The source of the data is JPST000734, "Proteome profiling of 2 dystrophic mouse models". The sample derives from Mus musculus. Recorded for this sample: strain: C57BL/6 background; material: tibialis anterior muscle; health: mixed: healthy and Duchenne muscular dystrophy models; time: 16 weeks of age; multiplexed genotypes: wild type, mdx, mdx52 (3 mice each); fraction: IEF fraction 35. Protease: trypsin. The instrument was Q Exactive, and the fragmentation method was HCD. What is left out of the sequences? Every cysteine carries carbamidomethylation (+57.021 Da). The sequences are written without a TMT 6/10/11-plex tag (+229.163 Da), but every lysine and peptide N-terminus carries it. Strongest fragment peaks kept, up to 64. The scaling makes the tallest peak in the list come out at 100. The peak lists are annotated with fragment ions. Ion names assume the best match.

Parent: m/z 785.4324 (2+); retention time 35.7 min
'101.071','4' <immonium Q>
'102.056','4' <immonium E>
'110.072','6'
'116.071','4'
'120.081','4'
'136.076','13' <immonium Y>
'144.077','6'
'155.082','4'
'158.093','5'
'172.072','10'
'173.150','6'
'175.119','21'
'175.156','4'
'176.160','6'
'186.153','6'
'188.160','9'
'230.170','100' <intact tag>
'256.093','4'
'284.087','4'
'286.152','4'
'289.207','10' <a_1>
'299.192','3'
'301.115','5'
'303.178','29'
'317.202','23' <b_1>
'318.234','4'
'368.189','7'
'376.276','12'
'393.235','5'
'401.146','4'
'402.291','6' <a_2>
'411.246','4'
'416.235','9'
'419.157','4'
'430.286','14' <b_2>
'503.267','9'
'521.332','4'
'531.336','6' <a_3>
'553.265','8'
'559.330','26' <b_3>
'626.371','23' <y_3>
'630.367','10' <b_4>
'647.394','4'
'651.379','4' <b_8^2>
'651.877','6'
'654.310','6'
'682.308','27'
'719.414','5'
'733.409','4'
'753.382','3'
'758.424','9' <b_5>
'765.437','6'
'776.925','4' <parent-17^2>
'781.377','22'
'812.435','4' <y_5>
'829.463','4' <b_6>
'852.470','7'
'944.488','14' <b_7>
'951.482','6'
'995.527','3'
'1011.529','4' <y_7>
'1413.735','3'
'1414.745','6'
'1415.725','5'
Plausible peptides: {"SLEAQADKYS": "99%"}
Modifications: only the fixed ones
Formula: C63[13C]8H114N14[15N]2O23
Share of listed intensity explained: 47%
Backbone bonds with an ion: 8 of 9
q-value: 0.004
From protein: Tropomyosin beta chain (Tpm2, P58774)
Organism: Mus musculus
Neutral mass: 1568.850 Da
Cleavage: one end was not made by the enzyme